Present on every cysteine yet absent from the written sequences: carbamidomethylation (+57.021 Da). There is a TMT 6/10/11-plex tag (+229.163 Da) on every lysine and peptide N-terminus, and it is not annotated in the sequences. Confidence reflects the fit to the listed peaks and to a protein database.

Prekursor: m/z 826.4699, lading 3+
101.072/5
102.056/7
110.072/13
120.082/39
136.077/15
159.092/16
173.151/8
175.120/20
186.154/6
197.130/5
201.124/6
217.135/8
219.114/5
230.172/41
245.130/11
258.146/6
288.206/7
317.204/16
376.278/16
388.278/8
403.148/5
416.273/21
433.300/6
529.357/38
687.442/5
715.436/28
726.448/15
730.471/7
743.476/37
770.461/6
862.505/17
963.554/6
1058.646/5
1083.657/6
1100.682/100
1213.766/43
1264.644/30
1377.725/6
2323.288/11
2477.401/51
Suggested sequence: SVLWFTGEDIPFIPNKR (prob. 99%)
Modifications: only the fixed ones | Molecular formula: C112[13C]8H183N25[15N]2O29 | Theoretical neutral mass: 2476.3884 Da | Matched intensity: 82% | Source protein: Aconitate hydratase B (acnB, Q0K3Q9) | Location: 254-270 | Protein's organism: Cupriavidus necator | Precursor neutral mass: 2476.388 Da | Specificity: one end was not made by the enzyme | Order not fixed by the main ion series: G7-D9, P11-I13, P14-K16
Identified fragments:
  175.120 y1
  743.476 y4
  1100.682 y7
  1213.766 y8
  317.204 b1
  416.273 b2
  529.357 b3
  715.436 b4
  862.505 b5
  963.554 b6
  1264.644 b9
  1377.725 b10
  726.448 y4-NH3
  1083.657 y7-NH3
  388.278 a2
  687.442 a4
  2477.401 parent
  217.135 internal PF-CO
  245.130 internal PF
  403.148 internal TGED
  102.056 E immonium
  120.082 F immonium
  159.092 W immonium
  230.172 intact tag

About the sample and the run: Sample origin: Cupriavidus necator H16. Sample conditions: strain: H16; material: cells. Protease used: trypsin. Acquisition was done on Q Exactive. Note that fragments of known charge are reported as if singly charged.